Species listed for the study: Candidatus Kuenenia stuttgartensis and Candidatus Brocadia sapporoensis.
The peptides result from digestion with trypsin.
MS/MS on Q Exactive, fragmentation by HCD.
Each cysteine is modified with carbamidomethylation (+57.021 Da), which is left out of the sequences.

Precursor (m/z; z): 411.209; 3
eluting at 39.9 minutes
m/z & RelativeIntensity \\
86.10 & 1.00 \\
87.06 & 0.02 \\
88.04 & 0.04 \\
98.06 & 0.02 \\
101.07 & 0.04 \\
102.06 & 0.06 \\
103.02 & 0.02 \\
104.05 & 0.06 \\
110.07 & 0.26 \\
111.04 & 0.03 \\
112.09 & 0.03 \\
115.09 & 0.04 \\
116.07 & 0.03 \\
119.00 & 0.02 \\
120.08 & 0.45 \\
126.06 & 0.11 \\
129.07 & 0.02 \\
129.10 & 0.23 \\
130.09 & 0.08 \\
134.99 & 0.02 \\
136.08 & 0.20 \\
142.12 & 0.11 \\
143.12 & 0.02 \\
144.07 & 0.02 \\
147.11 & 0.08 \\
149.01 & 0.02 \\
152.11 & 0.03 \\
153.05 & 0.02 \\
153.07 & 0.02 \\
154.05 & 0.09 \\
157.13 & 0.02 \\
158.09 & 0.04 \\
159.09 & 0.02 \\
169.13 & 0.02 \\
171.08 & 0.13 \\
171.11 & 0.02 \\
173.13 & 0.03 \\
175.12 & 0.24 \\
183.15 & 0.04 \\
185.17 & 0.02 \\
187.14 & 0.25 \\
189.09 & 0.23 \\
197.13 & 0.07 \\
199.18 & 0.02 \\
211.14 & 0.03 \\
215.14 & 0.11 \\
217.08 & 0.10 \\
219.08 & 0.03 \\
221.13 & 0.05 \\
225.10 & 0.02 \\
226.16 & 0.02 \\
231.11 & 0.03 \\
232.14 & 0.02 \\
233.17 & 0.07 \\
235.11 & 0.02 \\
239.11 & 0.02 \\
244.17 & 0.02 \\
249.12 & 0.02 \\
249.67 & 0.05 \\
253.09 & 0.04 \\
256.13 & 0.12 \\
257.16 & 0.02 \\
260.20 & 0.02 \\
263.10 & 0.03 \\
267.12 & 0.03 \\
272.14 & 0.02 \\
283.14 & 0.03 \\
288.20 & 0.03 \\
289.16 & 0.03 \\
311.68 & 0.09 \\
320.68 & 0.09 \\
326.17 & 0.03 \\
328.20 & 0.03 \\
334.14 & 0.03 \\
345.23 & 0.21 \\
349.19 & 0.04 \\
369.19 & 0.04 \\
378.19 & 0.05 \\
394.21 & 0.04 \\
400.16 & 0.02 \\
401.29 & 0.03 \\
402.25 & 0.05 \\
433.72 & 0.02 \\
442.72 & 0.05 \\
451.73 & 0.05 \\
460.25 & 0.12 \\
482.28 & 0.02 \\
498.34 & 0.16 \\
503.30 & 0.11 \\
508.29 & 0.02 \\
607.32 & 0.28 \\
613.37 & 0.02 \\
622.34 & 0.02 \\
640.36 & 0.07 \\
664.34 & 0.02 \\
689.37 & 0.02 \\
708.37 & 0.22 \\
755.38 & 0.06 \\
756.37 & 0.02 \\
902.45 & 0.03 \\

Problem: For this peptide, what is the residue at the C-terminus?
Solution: Residue: arginine (R).

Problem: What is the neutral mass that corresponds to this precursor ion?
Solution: Mass (neutral) 1230.605 Da, computed as (m/z − 1.00728) × 3.

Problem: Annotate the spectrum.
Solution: 86.10: L/I immonium, 120.08: F immonium, 110.07: H immonium, 187.14: internal-TL-CO, 175.12: y1, 189.09: a2, 215.14: internal-TL, 503.30: y4, 217.08: b2, 311.68: y5-H2O(2+), 320.68: y5(2+), 640.36: y5, 197.13: internal-TL-H2O, 755.38: y6, 102.06: E immonium, 442.72: y7-H2O(2+), 451.73: y7(2+), 378.19: y6(2+), 402.25: y3, 369.19: y6-H2O(2+), 253.09: internal-DH, 158.09: y1-NH3, 88.04: D immonium, 902.45: y7, 289.16: y2, 263.10: internal-FD, 112.09: R-NH3 immonium, 87.06: N immonium, 272.14: y2-NH3, 400.16: internal-FDH, 225.10: internal-DH-CO, 622.34: y5-H2O, 239.11: internal-HT, 235.11: internal-FD-CO

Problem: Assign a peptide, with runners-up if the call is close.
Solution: SEIFDHTLNR
Match probability: 0.99

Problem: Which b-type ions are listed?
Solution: b2.

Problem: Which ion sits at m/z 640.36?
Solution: The peak at m/z 640.36 is y5: the last 5 residues (HTLNR), charge 1+.

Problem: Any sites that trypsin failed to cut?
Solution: None.